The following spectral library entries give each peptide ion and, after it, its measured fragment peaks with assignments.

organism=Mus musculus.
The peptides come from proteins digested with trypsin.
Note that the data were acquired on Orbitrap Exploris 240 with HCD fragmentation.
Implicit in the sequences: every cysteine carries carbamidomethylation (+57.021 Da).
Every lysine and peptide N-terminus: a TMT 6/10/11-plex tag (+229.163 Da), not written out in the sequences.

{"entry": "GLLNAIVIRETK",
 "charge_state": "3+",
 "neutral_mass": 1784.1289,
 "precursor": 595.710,
 "Mz": [110.070, 115.085, 176.157, 185.162, 188.157, 213.156, 228.102, 228.131, 230.167, 253.162, 259.193, 287.187, 299.167, 314.200, 343.249, 349.718, 372.275, 373.218, 376.270, 400.269, 433.291, 438.272, 473.321, 477.316, 485.358, 487.806, 513.352, 524.278, 579.863, 581.033, 588.346, 590.036, 590.385, 599.395, 606.356, 627.393, 628.873, 629.370, 636.884, 640.906, 655.403, 670.435, 686.381, 691.430, 693.425, 698.428, 701.390, 705.425, 705.928, 714.430, 728.439, 745.428, 749.967, 762.454, 778.477, 778.978, 783.516, 792.484, 794.486, 799.464, 805.485, 805.984, 811.510, 813.995, 814.496, 817.482, 828.994, 858.510, 875.537, 910.577, 930.566, 957.577, 974.604, 1001.599, 1017.603, 1023.661, 1070.663, 1087.687, 1114.640, 1115.635, 1158.721, 1159.724, 1228.721, 1229.721, 1255.737, 1270.728, 1272.760, 1385.845, 1386.848, 1397.823, 1398.820, 1399.823, 1451.840, 1452.835, 1453.839, 1468.859, 1469.863, 1470.858, 1474.879, 1476.875],
 "i": [3, 2, 3, 4, 5, 3, 2, 2, 39, 2, 3, 12, 4, 4, 2, 6, 7, 2, 15, 17, 3, 2, 7, 17, 2, 2, 15, 2, 2, 3, 5, 3, 6, 3, 24, 40, 2, 8, 6, 3, 3, 10, 5, 2, 8, 53, 2, 2, 3, 16, 6, 19, 4, 2, 12, 14, 5, 4, 2, 2, 8, 16, 28, 41, 100, 2, 2, 16, 3, 15, 2, 13, 5, 2, 2, 4, 2, 3, 2, 3, 2, 2, 3, 4, 3, 4, 7, 2, 2, 2, 4, 4, 2, 4, 5, 13, 15, 22, 5, 6],
 "label": ["", "", "", "int. IV-CO", "", "int. IV", "", "int. LN", "cleaved tag", "", "a1", "b1", "int. LNA", "", "", "", "a2", "y4-NH3^2+", "y1", "b2", "", "y5^2+", "", "y2", "a3", "y6^2+", "b3", "", "y8^2+", "", "y3-H2O", "precursor-NH3^3+", "b9^2+", "a4", "y3", "b4", "", "", "y9^2+", "", "", "a5", "", "", "y10^2+", "b5", "", "b11^2+", "b11^2+ isotope", "", "", "y4-NH3", "y11^2+", "y4", "", "", "a6", "", "b6-NH3", "", "", "", "b6", "", "", "", "", "y5-NH3", "y5", "b7", "", "y6-NH3", "y6", "", "", "b8", "y7-NH3", "y7", "", "", "y8", "y8 isotope", "", "", "y9-NH3", "", "y9", "y10", "y10 isotope", "", "", "", "", "", "", "", "", "", "", ""]}
Match probability: 99%

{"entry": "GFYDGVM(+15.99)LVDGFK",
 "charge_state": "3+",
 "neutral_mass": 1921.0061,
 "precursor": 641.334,
 "Mz": [120.079, 136.074, 148.041, 166.084, 169.131, 185.162, 187.105, 215.099, 226.115, 230.166, 233.128, 261.123, 272.120, 287.187, 296.192, 356.673, 360.189, 375.267, 376.270, 385.183, 406.259, 411.715, 420.719, 434.253, 434.717, 467.229, 476.235, 499.228, 508.234, 518.779, 523.336, 532.773, 568.312, 569.319, 579.353, 580.356, 583.296, 597.314, 614.340, 625.805, 633.820, 638.812, 647.316, 647.817, 677.370, 694.378, 695.380, 704.357, 711.334, 712.338, 741.364, 768.356, 769.358, 776.437, 786.386, 794.447, 804.431, 822.420, 839.428, 840.431, 850.415, 867.427, 868.425, 907.468, 907.529, 923.466, 924.441, 951.461, 990.568, 1014.453, 1015.458, 1036.545, 1064.538, 1100.546, 1128.540, 1294.624, 1407.704],
 "i": [9, 2, 1, 1, 3, 4, 1, 1, 1, 14, 9, 4, 1, 2, 1, 5, 2, 1, 24, 3, 4, 8, 1, 9, 3, 2, 1, 1, 2, 7, 11, 2, 3, 3, 3, 51, 2, 11, 2, 1, 3, 1, 3, 15, 5, 3, 61, 10, 2, 30, 1, 4, 100, 3, 1, 17, 1, 4, 1, 29, 7, 3, 72, 1, 6, 1, 1, 12, 1, 1, 24, 1, 2, 1, 3, 2, 1],
 "label": ["imm. F", "imm. Y", "", "", "", "", "int. VD-CO", "int. VD", "", "cleaved tag", "int. M(+15.99)L-CO", "int. M(+15.99)L", "int. DGV", "b1", "", "", "int. VM(+15.99)L", "", "y1", "", "a2", "", "", "b2", "", "", "", "", "", "y7-H2O^2+", "y2", "", "y8-H2O^2+", "a3", "", "y3", "", "b3", "", "", "", "", "", "", "y4-H2O", "", "y4", "", "", "b4", "a5", "", "b5", "y5-H2O", "", "y5", "", "", "", "a6", "b6-H2O", "", "b6", "", "y6", "", "", "b7-CH4SO", "y7-CH4SO", "", "b7", "y7-H2O", "b8-CH4SO", "a8", "b8", "", ""]}
Match probability: 99%